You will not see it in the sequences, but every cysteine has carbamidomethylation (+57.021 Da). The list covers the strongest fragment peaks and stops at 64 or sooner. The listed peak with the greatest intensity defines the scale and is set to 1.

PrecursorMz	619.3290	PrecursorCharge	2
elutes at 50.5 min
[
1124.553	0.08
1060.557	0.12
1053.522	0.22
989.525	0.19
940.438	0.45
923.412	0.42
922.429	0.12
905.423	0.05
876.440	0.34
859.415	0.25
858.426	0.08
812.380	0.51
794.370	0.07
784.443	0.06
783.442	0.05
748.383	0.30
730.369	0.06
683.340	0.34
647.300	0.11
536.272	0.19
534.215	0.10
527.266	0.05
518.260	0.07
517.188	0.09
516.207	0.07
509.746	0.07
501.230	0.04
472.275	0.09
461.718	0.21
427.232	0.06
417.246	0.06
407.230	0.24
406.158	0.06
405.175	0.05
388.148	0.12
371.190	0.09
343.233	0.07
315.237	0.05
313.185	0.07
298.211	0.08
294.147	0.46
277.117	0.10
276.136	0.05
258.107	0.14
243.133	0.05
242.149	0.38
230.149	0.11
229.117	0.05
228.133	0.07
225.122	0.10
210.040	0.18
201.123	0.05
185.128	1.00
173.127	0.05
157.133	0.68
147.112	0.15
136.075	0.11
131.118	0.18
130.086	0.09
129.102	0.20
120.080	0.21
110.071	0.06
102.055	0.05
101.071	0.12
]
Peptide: LAIQEFEIM[Oxidation]K - 0.99
Modifications: oxidation on M9
Monoisotopic mass: 1236.6424 Da
Share of listed intensity explained: 82%
Order not fixed by the main ion series: none
What each peak is: 101.071 [immonium Q], 102.055 [immonium E], 120.080 [immonium F], 129.102 [y1-H2O], 130.086 [y1-NH3], 147.112 [y1], 157.133 [a2], 185.128 [b2], 225.122 [internal EI-H2O], 230.149 [y2-CH4SO], 242.149 [internal IQ], 243.133 [internal EI], 258.107 [internal QE], 276.136 [y2-H2O], 277.117 [y2-NH3], 294.147 [y2], 298.211 [b3], 313.185 [internal AIQ], 343.233 [y3-CH4SO], 371.190 [internal IQE], 388.148 [internal EFE-H2O], 405.175 [internal QEF], 406.158 [internal EFE], 407.230 [y3], 461.718 [y7-H2O^2+], 472.275 [y4-CH4SO], 518.260 [y4-H2O], 527.266 [y8^2+], 534.215 [internal QEFE], 536.272 [y4], 683.340 [y5], 748.383 [y6-CH4SO], 794.370 [y6-H2O], 812.380 [y6], 876.440 [y7-CH4SO], 922.429 [y7-H2O], 923.412 [y7-NH3], 940.438 [y7], 989.525 [y8-CH4SO], 1053.522 [y8], 1060.557 [y9-CH4SO], 1124.553 [y9]

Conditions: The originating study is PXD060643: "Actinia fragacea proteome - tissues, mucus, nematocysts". Taxonomy: Actinia fragacea. The sample: extract: SDT buffer protein extract, trypsin digest. Proteins were proteolysed with trypsin. The data come from Q Exactive HF.